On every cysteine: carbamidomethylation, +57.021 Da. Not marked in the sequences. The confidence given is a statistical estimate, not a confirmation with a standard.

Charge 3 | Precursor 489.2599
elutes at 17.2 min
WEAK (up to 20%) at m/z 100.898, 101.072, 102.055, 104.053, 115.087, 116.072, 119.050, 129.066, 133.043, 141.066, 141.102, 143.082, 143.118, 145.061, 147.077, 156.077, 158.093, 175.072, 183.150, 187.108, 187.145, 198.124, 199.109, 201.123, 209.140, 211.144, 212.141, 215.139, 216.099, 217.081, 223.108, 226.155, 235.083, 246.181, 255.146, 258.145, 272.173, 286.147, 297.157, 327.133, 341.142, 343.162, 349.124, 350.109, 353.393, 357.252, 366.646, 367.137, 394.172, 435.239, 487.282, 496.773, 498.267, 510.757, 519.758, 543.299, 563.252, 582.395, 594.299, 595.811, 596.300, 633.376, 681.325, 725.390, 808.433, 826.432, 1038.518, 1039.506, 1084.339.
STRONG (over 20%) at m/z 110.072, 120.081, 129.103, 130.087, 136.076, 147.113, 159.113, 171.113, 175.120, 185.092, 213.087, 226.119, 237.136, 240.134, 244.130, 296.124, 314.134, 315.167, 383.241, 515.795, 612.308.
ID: IGSVAPDTINN(deam)HVK, highly likely
Formula: C63H104N18O22
Theoretical neutral mass: 1464.7573 Da
Backbone bonds with an ion: 10 of 13
Protein match: Nuclear receptor-binding protein (NRBP1, Q9UHY1)
Protein positions: 218-231
Observed mass: 1464.758 Da
Order not fixed by the main ion series: I1-G2, V4-A5, P6-D7
Fragment assignments:
ion	m/z
imm(H)	110.072
y1-H2O	129.103
y1-NH3	130.087
a2	143.118
y1	147.113
b2	171.113
internal GSV-H2O	226.119
b3-H2O	240.134
internal GSV	244.130
y2	246.181
b3	258.145
internal PDT-H2O	296.124
internal PDT	314.134
internal GSVA	315.167
internal INN(deam)	343.162
internal NN(deam)H	367.137
y3	383.241
y4	498.267
y9-H2O²⁺	510.757
y9²⁺	519.758
y11-H2O²⁺	595.811
y11-NH3²⁺	596.300
y5	612.308
y6	725.390
y7-H2O	808.433
y7	826.432
y9	1038.518

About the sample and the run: The sample was obtained from Homo sapiens. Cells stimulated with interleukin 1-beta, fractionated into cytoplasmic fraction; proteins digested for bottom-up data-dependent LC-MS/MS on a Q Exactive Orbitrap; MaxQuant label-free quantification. Sample conditions: strain: HUVEC (primary human umbilical vein endothelial cells); material: endothelial cells; treatment: interleukin 1-beta; extract: cytoplasmic fraction; method: Q Exactive, data-dependent acquisition, label-free. The proteins underwent trypsin digestion. The method of fragmentation was HCD.